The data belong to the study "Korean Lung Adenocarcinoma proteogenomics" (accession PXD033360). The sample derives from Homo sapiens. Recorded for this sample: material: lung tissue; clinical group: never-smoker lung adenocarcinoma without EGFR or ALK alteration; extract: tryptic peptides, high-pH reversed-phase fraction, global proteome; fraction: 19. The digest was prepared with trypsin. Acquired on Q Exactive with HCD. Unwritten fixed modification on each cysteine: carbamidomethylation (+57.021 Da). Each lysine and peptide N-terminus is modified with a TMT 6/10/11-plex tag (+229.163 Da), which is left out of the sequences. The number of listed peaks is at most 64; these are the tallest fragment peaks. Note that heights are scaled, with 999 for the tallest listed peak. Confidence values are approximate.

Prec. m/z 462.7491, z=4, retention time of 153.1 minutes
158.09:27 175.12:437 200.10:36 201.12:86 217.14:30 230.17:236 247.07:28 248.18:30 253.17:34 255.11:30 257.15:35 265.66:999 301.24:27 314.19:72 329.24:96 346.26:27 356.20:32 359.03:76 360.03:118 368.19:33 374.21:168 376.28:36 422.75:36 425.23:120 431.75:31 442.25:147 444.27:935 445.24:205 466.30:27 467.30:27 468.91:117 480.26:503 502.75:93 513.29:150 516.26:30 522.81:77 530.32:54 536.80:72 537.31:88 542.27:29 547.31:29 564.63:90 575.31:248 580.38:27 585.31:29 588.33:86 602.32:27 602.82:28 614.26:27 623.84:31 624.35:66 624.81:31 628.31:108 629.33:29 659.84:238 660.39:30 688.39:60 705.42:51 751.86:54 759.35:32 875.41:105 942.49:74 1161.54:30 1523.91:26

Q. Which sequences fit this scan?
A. {"VDMLRDIMDAQRR": "99%"}

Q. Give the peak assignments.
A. 158.09 y1-NH3 | 175.12 y1 | 200.10 internal AQ | 230.17 cleaved tag | 247.07 internal DM | 257.15 y4-NH3^2 | 265.66 y4^2 | 301.24 a1 | 314.19 y2-NH3 | 329.24 b1 | 356.20 internal AQR | 422.75 b5^2 | 442.25 y3-NH3 | 444.27 b2 | 445.24 y7^2 | 468.91 y11^3 | 480.26 b6^2 | 502.75 y8^2 | 513.29 y4-NH3 | 516.26 internal DMLR | 530.32 y4 | 536.80 b7^2 | 537.31 b7^2 13C | 547.31 a3 | 575.31 b3 | 602.32 b8^2 | 602.82 b8^2 13C | 628.31 y5-NH3 | 659.84 b9^2 | 660.39 a4 | 688.39 b4 | 751.86 y12-NH3^2 | 759.35 y6-NH3 | 942.49 b6-NH3

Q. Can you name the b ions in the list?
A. b1, b2, b3, b4, b5, b6, b7, b8 and b9.

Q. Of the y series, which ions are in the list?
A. y1, y4, y7, y8 and y11.

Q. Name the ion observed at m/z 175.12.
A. m/z 175.12, ion y1, the last residue (R), charge 1+.